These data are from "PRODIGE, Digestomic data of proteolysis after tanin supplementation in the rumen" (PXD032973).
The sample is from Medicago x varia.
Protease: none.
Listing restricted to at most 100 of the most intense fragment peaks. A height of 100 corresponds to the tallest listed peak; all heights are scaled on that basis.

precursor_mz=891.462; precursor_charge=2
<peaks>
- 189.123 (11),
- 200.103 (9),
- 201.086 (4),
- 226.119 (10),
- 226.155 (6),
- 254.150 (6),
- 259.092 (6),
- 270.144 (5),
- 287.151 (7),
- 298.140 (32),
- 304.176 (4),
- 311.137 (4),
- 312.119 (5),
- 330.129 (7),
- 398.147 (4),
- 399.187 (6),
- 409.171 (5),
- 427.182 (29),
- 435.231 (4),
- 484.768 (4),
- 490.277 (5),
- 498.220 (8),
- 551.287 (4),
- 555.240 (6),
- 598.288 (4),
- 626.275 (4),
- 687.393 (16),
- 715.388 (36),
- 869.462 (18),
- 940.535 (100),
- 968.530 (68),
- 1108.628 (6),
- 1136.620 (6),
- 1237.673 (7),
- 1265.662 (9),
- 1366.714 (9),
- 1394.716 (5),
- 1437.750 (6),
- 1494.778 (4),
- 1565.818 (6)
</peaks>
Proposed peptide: FRVSPQPGVPAEEAGAAV
Posterior probability: 99%
Molecular formula: C79H124N22O25 | Theoretical neutral mass: 1780.9108 Da | Bond coverage: 9 of 17 | Precursor neutral mass: 1780.909 Da
Annotated peaks: y(2) at 189.123; int AGA at 200.103; int PGV at 254.150; b(2)-NH3 at 287.151; int PAE at 298.140; b(2) at 304.176; int AEE-H2O at 312.119; int AEE at 330.129; int PAEE at 427.182; b(9)(2+) at 484.768; b(4) at 490.277; int PAEEA at 498.220; int PAEEAG at 555.240; a(6) at 687.393; b(6) at 715.388; b(8) at 869.462; a(9) at 940.535; b(9) at 968.530; a(11) at 1108.628; b(11) at 1136.620; a(12) at 1237.673; b(12) at 1265.662; a(13) at 1366.714; b(13) at 1394.716